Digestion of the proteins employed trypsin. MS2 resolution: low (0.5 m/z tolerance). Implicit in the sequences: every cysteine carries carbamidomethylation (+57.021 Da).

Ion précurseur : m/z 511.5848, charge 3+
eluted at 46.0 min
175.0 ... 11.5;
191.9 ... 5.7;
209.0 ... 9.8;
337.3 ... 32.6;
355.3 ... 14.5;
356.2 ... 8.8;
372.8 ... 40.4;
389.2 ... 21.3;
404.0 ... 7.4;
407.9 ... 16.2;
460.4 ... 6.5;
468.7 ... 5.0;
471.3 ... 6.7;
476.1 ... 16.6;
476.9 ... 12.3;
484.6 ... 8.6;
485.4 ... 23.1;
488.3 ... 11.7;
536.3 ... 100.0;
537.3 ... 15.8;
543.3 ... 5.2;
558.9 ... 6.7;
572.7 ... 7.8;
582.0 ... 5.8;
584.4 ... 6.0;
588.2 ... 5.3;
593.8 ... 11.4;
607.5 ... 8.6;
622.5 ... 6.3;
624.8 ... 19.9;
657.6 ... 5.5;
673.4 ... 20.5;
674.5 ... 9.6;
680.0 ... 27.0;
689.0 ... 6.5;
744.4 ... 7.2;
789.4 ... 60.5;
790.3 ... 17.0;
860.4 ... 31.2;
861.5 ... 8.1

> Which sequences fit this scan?
1. RYPAWDAHFVDR (confident)

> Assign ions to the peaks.
536.3 is y4; 789.4 is b6; 372.8 is y6^2; 337.3 is y5^2; 860.4 is b7; 680.0 is b11^2 or y11-H2O^2; 389.2 is y3; 673.4 is y5; 790.3 is b6 13C; 537.3 is y4 13C; 488.3 is b4; 175.0 is y1; 209.0 is b3^2; 674.5 is y5 13C; 607.5 is y10^2; 861.5 is b7 13C; 572.7 is b9^2; 744.4 is y6; 558.9 is y9^2; 471.3 is b4-NH3; 460.4 is a4; 689.0 is y11^2; 622.5 is b10^2

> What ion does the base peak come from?
At m/z 536.3 the ion is y4, which denotes the last 4 residues (FVDR), charge 1+.

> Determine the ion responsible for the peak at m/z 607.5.
What appears at m/z 607.5 is y10^2, namely the last 10 residues (PAWDAHFVDR), charge 2+.

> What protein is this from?
XK-related protein 6 (Xkr6, E9Q6C8, Mus musculus), residues 590 to 601 (other genes whose proteins hold it: 2).

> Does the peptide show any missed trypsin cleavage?
The count is 1, after R1.